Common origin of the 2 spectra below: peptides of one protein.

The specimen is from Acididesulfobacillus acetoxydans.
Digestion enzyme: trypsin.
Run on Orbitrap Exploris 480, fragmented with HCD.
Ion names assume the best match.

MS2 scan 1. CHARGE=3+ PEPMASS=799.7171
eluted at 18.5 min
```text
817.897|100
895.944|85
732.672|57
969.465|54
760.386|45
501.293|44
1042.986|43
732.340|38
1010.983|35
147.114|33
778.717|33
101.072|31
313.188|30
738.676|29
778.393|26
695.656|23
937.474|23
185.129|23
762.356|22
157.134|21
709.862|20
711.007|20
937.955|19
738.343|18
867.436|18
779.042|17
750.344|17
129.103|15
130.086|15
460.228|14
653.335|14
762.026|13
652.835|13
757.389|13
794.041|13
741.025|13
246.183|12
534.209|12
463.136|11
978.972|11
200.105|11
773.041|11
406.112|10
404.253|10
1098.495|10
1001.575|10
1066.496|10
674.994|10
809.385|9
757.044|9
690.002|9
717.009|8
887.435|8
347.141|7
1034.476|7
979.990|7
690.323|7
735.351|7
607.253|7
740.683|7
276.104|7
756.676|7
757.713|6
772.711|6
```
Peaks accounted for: y1 +K 147.11 | y2 +V 246.18 | y4 +SA 404.25 | y10 1001.58 | y10^2 501.29 | y13^2 +GMD 652.84 | y14^2 +N 709.86 | y15^2 +T 760.39 | y16^2 +D 817.90 | y17^2 +V 867.44 | y18^2 +G 895.94 | y19^2 +M[Oxidation] 969.47 | y20^2 +M[Oxidation] 1042.99 | y20^3 695.66 | y21^3 +Q 738.34 | y22^3 +A 762.03 | b2 +IA 185.13 | b3 +Q 313.19 | b4 +M[Oxidation] 460.23 | b5 +M[Oxidation] 607.25 | y1-18 129.10 | y1-17 130.09 | y16-17^2 809.39 | y18-17^2 887.44 | y20-64^2 1010.98 | y20-17^2 1034.48 | y21-17^2 1098.50 | a2 157.13 | precursor-17^3 794.04 | internal-AQ 200.11 | internal-QM[Oxidation] 276.10 | internal-AQM[Oxidation] 347.14 | imm(Q) 101.07 | y13^2 isotope 653.34 | y21^3 isotope 738.68 | y22^3 isotope 762.36
Possible peptides:
1) IAQM[Oxidation]M[Oxidation]GVDTNGMDERGAALSAVK (prob. 0.99)

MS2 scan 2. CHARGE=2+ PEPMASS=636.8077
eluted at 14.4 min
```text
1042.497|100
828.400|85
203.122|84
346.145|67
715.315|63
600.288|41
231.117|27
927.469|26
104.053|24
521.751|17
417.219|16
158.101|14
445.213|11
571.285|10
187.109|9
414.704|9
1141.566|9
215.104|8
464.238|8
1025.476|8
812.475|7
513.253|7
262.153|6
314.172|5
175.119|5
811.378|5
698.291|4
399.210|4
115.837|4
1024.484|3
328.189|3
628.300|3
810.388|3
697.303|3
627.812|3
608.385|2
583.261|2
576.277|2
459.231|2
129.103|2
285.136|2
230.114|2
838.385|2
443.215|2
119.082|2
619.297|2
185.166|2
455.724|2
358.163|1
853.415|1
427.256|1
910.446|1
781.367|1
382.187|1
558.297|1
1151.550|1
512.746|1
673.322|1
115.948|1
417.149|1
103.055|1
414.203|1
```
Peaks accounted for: y1 +R 175.12 | y2 +S 262.15 | y3 +H 399.21 | y4 +N 513.25 | y5 +S 600.29 | y6 +D 715.32 | y6^2 358.16 | y7 +L 828.40 | y7^2 414.70 | y8 +V 927.47 | y8^2 464.24 | y9 +D 1042.50 | y9^2 521.75 | y10 +V 1141.57 | y10^2 571.29 | b2 +MV 231.12 | b3 +D 346.15 | b4 +V 445.21 | b5 +L 558.30 | b6 +D 673.32 | y3-17 382.19 | y5-17 583.26 | y6-18 697.30 | y6-17 698.29 | y7-18 810.39 | y7-17 811.38 | y8-17 910.45 | y8-17^2 455.72 | y9-18 1024.48 | y9-17 1025.48 | y9-18^2 512.75 | a2 203.12 | a4 417.22 | precursor-17^2 628.30 | internal-VD-28 187.11 | internal-VD 215.10 | internal-VDV 314.17 | internal-DVL 328.19 | internal-VDVL 427.26 | internal-DVLD 443.22 | imm(M) 104.05
Possible peptides:
1) MVDVLDSNHSR (prob. 0.99)

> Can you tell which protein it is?
Alcohol dehydrogenase (DEACI_1273, A0A8S0X475).

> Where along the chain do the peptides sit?
MVDVLDSNHSR (57-67), IAQMMGVDTNGMDERGAALSAVK (312-334).

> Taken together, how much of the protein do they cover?
Sequence coverage: 34/392 residues, 9%.